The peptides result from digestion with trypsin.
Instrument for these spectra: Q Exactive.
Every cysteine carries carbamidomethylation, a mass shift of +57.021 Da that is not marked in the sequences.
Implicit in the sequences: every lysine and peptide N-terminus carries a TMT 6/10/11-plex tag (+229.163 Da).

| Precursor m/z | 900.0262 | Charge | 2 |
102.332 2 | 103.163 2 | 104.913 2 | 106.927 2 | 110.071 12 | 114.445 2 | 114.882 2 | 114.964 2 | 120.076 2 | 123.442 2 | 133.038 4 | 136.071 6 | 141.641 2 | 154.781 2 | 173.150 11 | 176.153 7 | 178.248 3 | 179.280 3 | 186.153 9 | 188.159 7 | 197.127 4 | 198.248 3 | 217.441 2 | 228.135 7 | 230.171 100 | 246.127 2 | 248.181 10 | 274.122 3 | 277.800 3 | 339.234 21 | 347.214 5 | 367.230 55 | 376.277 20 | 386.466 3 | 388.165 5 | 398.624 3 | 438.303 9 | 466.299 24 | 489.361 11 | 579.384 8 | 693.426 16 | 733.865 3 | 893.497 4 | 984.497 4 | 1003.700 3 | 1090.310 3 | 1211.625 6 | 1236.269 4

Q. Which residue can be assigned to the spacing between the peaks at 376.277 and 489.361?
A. The spacing of 113.084 matches leucine or isoleucine (L/I), whose residue mass is 113.084.

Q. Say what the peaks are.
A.
ion	m/z
imm H	110.071
internal-IN	228.135
intact tag	230.171
internal-CL-CO	246.127
internal-CL	274.122
a1	339.234
b1	367.230
y1	376.277
internal-CLN	388.165
a2	438.303
b2	466.299
y2	489.361
b3	579.384
b4	693.426
b6	984.497
b8	1211.625

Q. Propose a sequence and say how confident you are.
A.
* HVINMCLNVIK (secure)

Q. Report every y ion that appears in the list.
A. y1 and y2.

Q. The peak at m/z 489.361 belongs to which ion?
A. It is y2 at m/z 489.361: the last 2 residues (IK), charge 1+.

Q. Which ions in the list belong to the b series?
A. b1, b2, b3, b4, b6 and b8.

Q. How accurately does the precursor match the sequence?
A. Error +0.9 ppm vs. calculated m/z 900.0254.